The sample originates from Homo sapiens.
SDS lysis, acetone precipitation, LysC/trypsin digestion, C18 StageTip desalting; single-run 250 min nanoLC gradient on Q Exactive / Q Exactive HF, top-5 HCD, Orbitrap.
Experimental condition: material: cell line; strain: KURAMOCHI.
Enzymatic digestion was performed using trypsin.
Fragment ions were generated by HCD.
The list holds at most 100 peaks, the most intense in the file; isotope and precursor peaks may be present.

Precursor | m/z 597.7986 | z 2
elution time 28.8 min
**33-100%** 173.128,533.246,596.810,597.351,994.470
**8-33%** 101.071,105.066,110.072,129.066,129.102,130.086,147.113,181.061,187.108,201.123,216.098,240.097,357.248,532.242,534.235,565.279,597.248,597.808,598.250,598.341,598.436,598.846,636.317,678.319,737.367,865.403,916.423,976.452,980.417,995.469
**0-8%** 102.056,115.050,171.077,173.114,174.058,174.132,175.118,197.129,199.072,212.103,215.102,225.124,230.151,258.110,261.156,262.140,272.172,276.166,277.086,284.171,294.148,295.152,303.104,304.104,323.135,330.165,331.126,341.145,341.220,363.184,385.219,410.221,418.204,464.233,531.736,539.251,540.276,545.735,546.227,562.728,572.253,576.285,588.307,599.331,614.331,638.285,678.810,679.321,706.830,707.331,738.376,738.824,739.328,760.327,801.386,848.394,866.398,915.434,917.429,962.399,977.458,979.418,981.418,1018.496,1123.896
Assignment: TVEQTATTTN[+0.9840]K (99%)
Modified residues: deamidation on N10 | Error: +4.3 ppm | Intensity explained: 37% | Source protein: U2 small nuclear ribonucleoprotein B'' (SNRPB2, P08579) | Protein positions: 112-122 | Species: Homo sapiens
Ions assigned:
- 147.113: y1
- 262.140: y2
- 363.184: y3
- 464.233: y4
- 565.279: y5
- 636.317: y6
- 737.367: y7
- 994.470: y9
- 201.123: b2
- 330.165: b3
- 129.102: y1-H2O
- 130.086: y1-NH3
- 848.394: y8-NH3
- 976.452: y9-H2O
- 915.434: b9-H2O
- 916.423: b9-NH3
- 173.128: a2
- 101.071: immonium Q
- 102.056: immonium E
- 174.132: a2 isotope
- 738.376: y7 isotope
- 917.429: b9-NH3 isotope
- 977.458: y9-H2O isotope
- 995.469: y9 isotope